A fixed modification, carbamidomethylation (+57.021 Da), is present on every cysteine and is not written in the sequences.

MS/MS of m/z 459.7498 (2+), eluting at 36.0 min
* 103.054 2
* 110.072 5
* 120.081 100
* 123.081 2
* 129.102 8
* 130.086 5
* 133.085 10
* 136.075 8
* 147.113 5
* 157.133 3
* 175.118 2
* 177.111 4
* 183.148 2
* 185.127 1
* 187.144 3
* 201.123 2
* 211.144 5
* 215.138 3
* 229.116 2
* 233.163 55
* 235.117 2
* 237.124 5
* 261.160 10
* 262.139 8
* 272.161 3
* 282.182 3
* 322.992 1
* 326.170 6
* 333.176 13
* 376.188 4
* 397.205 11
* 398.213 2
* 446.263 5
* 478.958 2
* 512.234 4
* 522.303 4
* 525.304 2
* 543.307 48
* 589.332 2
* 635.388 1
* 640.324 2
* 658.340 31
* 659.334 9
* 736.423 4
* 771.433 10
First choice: FLDPLADK - 0.99
Mods: none | Formula: C43H67N9O13 | Calculated mass: 917.4858 Da | Share of listed intensity explained: 82% | Bonds covered: 7 of 7 | Organism: Bacillus subtilis | Order not fixed by the main ion series: none
Peak assignments:
| m/z | ion |
|---|---|
| 120.081 | imm. F |
| 233.163 | a2 |
| 543.307 | y5 |
| 658.340 | y6 |
| 333.176 | y3 |
| 397.205 | internal DPLA |
| 771.433 | y7 |
| 261.160 | b2 |
| 262.139 | y2 |
| 129.102 | y1-18 |
| 326.170 | internal LDP |
| 446.263 | y4 |
| 147.113 | y1 |
| 130.086 | y1-17 |
| 211.144 | internal PL |
| 376.188 | b3 |
| 272.161 | y5^2 |
| 282.182 | internal PLA |
| 157.133 | internal LA-28 |
| 183.148 | internal PL-28 |
| 525.304 | y5-18 |
| 640.324 | y6-18 |
| 229.116 | internal LD |
| 201.123 | internal LD-28 |
| 185.127 | internal LA |

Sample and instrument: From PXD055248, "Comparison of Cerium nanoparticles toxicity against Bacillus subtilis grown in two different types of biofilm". Organism of origin: Bacillus subtilis. Experimental condition: strain: NCIB3610. Enzyme used for proteolysis: trypsin. The measurements were made on Q Exactive.